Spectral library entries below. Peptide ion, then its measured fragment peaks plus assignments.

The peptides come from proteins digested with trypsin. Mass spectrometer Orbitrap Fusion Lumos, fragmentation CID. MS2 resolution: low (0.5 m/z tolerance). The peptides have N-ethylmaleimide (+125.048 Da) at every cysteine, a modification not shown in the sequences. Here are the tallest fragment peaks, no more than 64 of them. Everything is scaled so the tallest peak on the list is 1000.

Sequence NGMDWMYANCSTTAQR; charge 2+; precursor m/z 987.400
374.4 <130>; 475.2 <139> [y4]; 533.2 <282>; 534.1 <187>; 535.2 <134>;
576.0 <215>; 587.1 <125> [b5-NH3]; 603.9 <121>; 608.1 <92>; 646.1 <139>;
663.0 <292>; 700.3 <87>; 717.9 <247>; 735.1 <107> [b6]; 809.1 <104>;
810.3 <85>; 811.2 <85>; 827.0 <116>; 834.8 <130>; 836.1 <630> [y13 2+];
878.6 <84>; 879.7 <292>; 880.7 <84>; 881.4 <118>; 891.2 <301> [y7];
898.2 <205> [b7]; 938.0 <87>; 939.2 <143>; 940.3 <85>; 941.4 <130>;
951.9 <290>; 960.5 <109>; 969.3 <475> [b8]; 978.2 <174> [parent-H2O 2+]; 1005.4 <536> [y8];
1076.4 <859> [y9]; 1083.3 <102> [b9]; 1101.3 <103>; 1103.3 <191>; 1104.3 <127>;
1121.4 <96>; 1122.9 <172>; 1204.3 <195>; 1205.3 <167>; 1206.0 <105>;
1239.5 <1000> [y10]; 1274.4 <127>; 1275.5 <270>; 1276.6 <434>; 1294.3 <102> [b10-NH3];
1311.3 <105> [b10]; 1344.6 <92>; 1345.6 <106>; 1346.5 <229>; 1347.6 <313>;
1368.5 <142>; 1370.6 <498> [y11]; 1422.4 <95>; 1440.8 <109>; 1474.1 <95>;
1474.9 <92>; 1475.7 <218>; 1556.5 <211> [y12]; 1671.6 <365> [y13]
Confidence: confident, 99%

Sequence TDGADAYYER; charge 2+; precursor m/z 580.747
171.1 <23>; 175.1 <26> [y1]; 189.1 <35>; 216.0 <57>; 217.1 <181> [b2];
274.1 <163> [b3]; 299.1 <71>; 304.1 <96> [y2]; 315.2 <102>; 317.2 <42>;
327.0 <91> [b4-H2O]; 333.1 <69>; 345.1 <194> [b4]; 359.0 <24>; 386.2 <30>;
424.1 <65>; 442.2 <120> [b5-H2O]; 459.8 <312> [b5]; 461.0 <27> [b5 iso1]; 466.2 <27>;
467.0 <371> [y3]; 472.7 <70>; 485.7 <37>; 495.0 <31>; 495.6 <28>;
500.0 <29>; 513.1 <196> [b6-H2O]; 523.1 <30>; 530.5 <59>; 531.2 <96> [b6];
532.1 <25> [b6 iso1]; 548.3 <267>; 549.7 <148>; 554.2 <53>; 558.1 <28>;
561.0 <25>; 562.7 <157>; 565.6 <31>; 571.7 <687> [parent-H2O 2+]; 596.1 <32>;
613.1 <63> [y4-NH3]; 623.0 <28>; 630.1 <615> [y4]; 631.2 <27> [y4 iso1]; 658.0 <42>;
661.1 <60>; 675.9 <86>; 694.1 <121> [b7]; 701.1 <481> [y5]; 702.1 <52> [y5 iso1];
703.2 <38>; 774.3 <24>; 775.2 <92>; 797.9 <25>; 816.2 <1000> [y6];
828.1 <34>; 839.0 <50>; 846.2 <131>; 857.1 <36> [b8]; 885.3 <56>;
887.2 <103> [y7]; 944.3 <760> [y8]; 945.5 <76>; 986.1 <46> [b9]
Confidence: confident, 99%

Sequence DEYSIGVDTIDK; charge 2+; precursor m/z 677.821
245.0 <94> [b2]; 358.2 <399>; 359.0 <51>; 408.1 <52> [b3]; 476.2 <64> [y4];
477.1 <94> [b4-H2O]; 492.2 <65>; 494.8 <150> [b4]; 529.1 <52>; 555.7 <135> [y10 2+];
561.9 <65>; 585.2 <153>; 590.1 <549> [b5-H2O]; 591.2 <254>; 599.9 <59>;
601.9 <72>; 604.8 <55>; 608.1 <168> [b5]; 609.4 <51>; 613.5 <66>;
620.9 <54>; 626.8 <87>; 629.9 <89>; 632.5 <51>; 637.9 <51>;
642.1 <201>; 655.1 <145>; 656.0 <97>; 656.7 <59>; 659.5 <174>;
662.4 <86>; 665.0 <123> [b6]; 665.7 <66>; 668.6 <315> [parent-H2O 2+]; 688.3 <68>;
690.0 <148> [y6]; 700.2 <81>; 713.2 <96>; 736.7 <79>; 737.8 <68>;
745.2 <55>; 746.3 <140> [b7-H2O]; 747.2 <1000> [y7]; 754.1 <86>; 764.1 <156> [b7];
828.4 <164>; 838.8 <410>; 844.7 <61>; 860.3 <162> [y8]; 866.1 <62>;
867.3 <61>; 884.2 <105>; 894.2 <53>; 895.5 <67>; 909.1 <107>;
914.5 <573>; 938.8 <120>; 945.5 <62>; 947.3 <268> [y9]; 979.1 <58>;
997.3 <341>; 1110.8 <153>; 1126.4 <261>; 1208.4 <59> [b11]
Confidence: confident, 99%